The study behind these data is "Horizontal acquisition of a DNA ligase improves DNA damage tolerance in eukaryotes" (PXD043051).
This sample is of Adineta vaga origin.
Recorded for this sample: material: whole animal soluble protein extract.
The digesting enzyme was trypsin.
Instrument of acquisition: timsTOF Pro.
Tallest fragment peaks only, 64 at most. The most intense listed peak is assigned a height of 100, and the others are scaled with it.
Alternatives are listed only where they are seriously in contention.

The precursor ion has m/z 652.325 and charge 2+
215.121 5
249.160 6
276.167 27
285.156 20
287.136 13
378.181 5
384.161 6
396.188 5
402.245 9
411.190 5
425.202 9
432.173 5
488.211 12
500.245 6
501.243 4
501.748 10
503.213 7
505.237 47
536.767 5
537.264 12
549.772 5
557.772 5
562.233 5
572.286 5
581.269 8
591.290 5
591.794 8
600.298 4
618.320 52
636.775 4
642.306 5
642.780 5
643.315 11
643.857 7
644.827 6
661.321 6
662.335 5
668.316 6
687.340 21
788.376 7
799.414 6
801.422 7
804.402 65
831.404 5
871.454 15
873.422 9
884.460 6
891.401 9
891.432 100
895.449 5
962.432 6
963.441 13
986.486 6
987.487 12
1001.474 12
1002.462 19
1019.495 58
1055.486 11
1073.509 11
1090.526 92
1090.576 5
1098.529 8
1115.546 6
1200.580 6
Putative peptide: NVAQSWINDTR (prob. 99%)
Mods: none
Elemental formula: C55H86N18O19
Monoisotopic mass: 1302.6317 Da
Share of listed intensity explained: 66%
Backbone bonds with an ion: 7 of 10
Precursor neutral mass: 1302.635 Da
Peaks accounted for: 276.167 y_2 | 285.156 b_3 | 287.136 int(AQS) | 396.188 b_4-NH3 | 488.211 y_4-NH3 | 500.245 b_5 | 501.243 y_8-H2O++ | 505.237 y_4 | 536.767 y_9-H2O++ | 618.320 y_5 | 643.315 precursor-H2O++ | 668.316 b_6-H2O | 799.414 b_7 | 804.402 y_6 | 873.422 y_7-H2O | 891.432 y_7 | 895.449 b_8-H2O | 1001.474 y_8-H2O | 1002.462 y_8-NH3 | 1019.495 y_8 | 1073.509 y_9-NH3 | 1090.526 y_9